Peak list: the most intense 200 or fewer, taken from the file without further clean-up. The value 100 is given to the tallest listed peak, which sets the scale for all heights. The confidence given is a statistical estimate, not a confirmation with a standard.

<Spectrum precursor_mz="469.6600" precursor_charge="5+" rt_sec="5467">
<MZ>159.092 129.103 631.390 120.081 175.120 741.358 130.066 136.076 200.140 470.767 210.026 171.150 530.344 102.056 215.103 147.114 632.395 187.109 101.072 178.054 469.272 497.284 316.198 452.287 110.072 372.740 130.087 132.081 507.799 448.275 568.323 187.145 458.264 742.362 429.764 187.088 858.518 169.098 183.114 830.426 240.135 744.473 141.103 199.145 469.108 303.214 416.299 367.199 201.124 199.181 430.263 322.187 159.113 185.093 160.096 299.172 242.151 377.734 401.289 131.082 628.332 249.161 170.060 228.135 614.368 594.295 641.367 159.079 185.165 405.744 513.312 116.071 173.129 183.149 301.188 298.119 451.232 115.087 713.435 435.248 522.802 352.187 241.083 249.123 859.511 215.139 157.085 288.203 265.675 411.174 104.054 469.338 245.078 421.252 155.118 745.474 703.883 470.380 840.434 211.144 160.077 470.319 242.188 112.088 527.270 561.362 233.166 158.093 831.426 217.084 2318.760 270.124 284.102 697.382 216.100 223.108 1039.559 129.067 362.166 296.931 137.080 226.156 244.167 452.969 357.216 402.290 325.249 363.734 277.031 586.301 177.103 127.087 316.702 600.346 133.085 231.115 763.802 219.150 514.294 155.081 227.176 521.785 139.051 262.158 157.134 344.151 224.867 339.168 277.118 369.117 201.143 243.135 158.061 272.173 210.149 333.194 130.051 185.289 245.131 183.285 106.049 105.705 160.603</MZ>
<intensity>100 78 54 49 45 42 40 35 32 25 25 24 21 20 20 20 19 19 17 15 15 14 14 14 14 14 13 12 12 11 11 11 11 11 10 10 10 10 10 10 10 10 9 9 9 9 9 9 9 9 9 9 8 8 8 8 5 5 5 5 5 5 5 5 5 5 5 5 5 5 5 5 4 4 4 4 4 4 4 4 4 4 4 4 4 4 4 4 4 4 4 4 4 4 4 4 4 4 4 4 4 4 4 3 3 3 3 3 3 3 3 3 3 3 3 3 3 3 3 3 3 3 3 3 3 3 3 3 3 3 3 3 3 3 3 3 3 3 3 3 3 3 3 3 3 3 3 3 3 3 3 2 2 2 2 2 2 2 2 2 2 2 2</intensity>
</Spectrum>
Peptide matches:
- VDEKTKEVIQEWNLTNIKR picked at isotope +1	0.90
Modifications: none
Molecular formula: C103H171N29O33
Theoretical neutral mass: 2342.2594 Da
Share of listed intensity explained: 35%
Backbone bonds with an ion: 10 of 18
From protein: Talin-1 (TLN1, Q9Y490)
Protein positions: 340-358
Observed mass: 2343.264 Da (M+1 peak)
Annotation: 159.092 (imm. W), 631.390 (y5), 175.120 (y1), 200.140 (y3-NH3^2+), 530.344 (y4), 102.056 (imm. E), 215.103 (b2), 632.395 (y5 13C), 187.109 (a2), 101.072 (imm. Q), 316.198 (y5^2+), 372.740 (y6^2+), 458.264 (internal TKEV), 429.764 (y7^2+), 858.518 (y7), 830.426 (b7), 744.473 (y6), 303.214 (y2), 416.299 (y3), 430.263 (y7^2+ 13C), 160.096 (imm. W 13C), 614.368 (y5-NH3), 513.312 (y4-NH3), 522.802 (y8^2+), 265.675 (y4^2+), 421.252 (y7-NH3^2+), 745.474 (y6 13C), 112.088 (imm. R-NH3), 158.093 (y1-NH3), 831.426 (b7 13C), 357.216 (internal KEV), 363.734 (y6-H2O^2+), 316.702 (y5^2+ 13C), 514.294 (y8-NH3^2+)

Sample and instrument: The origin of the sample is Homo sapiens. Sample details: material: peripheral blood mononuclear cells; treatment: untreated control; extract: cytoplasmic proteins; method: LC-MS/MS, Q Exactive. Protease for the digest: trypsin. The data were collected using HCD fragmentation.